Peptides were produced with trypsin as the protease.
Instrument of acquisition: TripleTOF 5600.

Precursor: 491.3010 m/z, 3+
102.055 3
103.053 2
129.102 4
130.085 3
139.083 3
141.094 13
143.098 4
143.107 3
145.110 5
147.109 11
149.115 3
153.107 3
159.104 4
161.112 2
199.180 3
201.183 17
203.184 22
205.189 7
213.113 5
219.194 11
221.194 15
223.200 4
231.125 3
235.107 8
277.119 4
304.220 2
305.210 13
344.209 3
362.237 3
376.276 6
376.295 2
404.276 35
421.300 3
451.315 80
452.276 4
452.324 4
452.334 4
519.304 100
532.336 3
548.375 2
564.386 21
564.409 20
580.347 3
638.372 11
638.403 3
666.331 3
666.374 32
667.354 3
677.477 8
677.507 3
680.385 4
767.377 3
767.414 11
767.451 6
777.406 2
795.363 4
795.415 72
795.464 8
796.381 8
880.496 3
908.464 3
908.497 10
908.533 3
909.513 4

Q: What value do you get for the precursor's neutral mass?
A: Mass (neutral) 1470.881 Da, computed as (m/z − 1.00728) × 3.

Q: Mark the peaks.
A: 451.315 y1 | 564.409 y2 | 677.477 y3 | 404.276 b1 | 519.304 b2 | 666.374 b3 | 795.415 b4 | 908.497 b5 | 777.406 b4-H2O | 376.276 a1 | 638.372 a3 | 767.414 a4 | 880.496 a5 | 277.119 internal FE | 102.055 imm E | 305.210 whole tag | 452.324 y1 isotope | 909.513 b5 isotope

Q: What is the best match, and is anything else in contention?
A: {"(+304.21)-VDFELLK(+304.21)": "99%"}

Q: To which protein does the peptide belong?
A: Peptidase M42 (TEU_11085, A0A097QWK7), residues 2 to 8.